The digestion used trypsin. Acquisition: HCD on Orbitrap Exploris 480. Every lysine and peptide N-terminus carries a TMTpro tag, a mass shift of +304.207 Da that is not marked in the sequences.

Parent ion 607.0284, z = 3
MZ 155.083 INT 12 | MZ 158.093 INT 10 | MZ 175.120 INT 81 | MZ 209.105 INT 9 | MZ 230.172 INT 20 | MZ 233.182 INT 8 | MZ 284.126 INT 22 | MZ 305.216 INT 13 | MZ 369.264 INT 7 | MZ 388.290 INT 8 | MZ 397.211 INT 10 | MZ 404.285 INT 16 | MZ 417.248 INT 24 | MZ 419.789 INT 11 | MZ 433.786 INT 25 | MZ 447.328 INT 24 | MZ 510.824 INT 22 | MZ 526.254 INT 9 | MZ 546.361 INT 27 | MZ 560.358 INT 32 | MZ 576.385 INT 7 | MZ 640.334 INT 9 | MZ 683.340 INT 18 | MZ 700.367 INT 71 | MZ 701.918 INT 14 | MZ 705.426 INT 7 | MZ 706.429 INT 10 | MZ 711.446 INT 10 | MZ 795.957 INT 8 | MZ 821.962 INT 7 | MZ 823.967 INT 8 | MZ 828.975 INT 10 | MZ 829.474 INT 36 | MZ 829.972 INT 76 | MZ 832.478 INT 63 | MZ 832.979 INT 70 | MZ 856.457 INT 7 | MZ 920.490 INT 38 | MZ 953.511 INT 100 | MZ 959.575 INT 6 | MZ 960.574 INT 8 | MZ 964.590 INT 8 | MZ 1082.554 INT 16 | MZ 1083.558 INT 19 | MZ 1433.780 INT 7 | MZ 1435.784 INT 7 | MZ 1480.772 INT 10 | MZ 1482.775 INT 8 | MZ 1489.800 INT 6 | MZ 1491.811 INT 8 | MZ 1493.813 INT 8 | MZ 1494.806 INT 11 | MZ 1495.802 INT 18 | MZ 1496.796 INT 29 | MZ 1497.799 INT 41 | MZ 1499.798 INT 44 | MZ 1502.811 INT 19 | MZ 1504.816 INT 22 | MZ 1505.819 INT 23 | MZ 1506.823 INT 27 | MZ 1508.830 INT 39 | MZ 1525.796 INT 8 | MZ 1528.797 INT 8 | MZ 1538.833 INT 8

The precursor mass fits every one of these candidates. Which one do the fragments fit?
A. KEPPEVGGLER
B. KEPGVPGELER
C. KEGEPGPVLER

B
Matching the b and y ions to the spectrum gives 8 for A, 11 for B and 7 for C.

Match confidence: 0.99
Peaks accounted for: 158.093 (y1-NH3) | 175.120 (y1) | 284.126 (internal-EPG) | 305.216 (intact tag) | 369.264 (b1++) | 397.211 (internal-PGEL) | 417.248 (y3) | 433.786 (b2++) | 510.824 (b4++) | 526.254 (internal-PGELE) | 560.358 (b5++) | 683.340 (y6-NH3) | 700.367 (y6) | 701.918 (b8++) | 856.457 (y8) | 953.511 (y9) | 1082.554 (y10) | 1083.558 (y10 isotope)